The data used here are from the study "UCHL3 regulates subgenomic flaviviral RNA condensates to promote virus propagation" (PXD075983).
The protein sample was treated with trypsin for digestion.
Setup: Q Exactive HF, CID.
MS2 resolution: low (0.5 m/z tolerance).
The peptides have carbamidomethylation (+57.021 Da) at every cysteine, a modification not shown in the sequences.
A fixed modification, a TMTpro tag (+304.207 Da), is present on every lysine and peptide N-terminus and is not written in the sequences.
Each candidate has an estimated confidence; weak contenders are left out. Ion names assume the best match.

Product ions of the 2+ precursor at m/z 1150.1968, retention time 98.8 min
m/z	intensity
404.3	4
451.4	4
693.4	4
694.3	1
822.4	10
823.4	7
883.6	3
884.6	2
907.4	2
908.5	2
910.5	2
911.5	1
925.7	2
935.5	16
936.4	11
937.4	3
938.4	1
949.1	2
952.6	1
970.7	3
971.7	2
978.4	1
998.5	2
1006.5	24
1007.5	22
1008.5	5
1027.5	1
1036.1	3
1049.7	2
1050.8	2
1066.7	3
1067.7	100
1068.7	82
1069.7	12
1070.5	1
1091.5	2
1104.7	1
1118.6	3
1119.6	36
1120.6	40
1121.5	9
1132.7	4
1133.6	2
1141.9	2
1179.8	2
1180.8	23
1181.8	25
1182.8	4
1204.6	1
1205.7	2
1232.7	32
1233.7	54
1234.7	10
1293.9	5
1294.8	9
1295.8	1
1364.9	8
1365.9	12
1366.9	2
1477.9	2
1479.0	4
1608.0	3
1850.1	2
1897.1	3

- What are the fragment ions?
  [(404.3, "b1"), (451.4, "y1"), (693.4, "b3"), (694.3, "b3 iso1"), (822.4, "b4"), (823.4, "b4 iso1"), (883.6, "y2"), (884.6, "y2 iso1"), (935.5, "b5"), (936.4, "b5 iso1"), (970.7, "y3"), (971.7, "y3 iso1"), (1006.5, "b6"), (1049.7, "y4-H2O"), (1067.7, "y4"), (1068.7, "y4 iso1"), (1119.6, "b7"), (1180.8, "y5"), (1232.7, "b8"), (1293.9, "y6"), (1364.9, "y7"), (1477.9, "y8")]

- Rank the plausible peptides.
  VCEEIAIIPSKK
How sure: 99%
Alternatives: nothing close

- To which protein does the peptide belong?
  Small ribosomal subunit protein eS17 (RPS17, P08708), residues 34 to 45.

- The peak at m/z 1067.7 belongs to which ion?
  It is y4 at m/z 1067.7: the last 4 residues (PSKK), charge 1+.

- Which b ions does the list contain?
  b1, b3, b4, b5, b6, b7 and b8.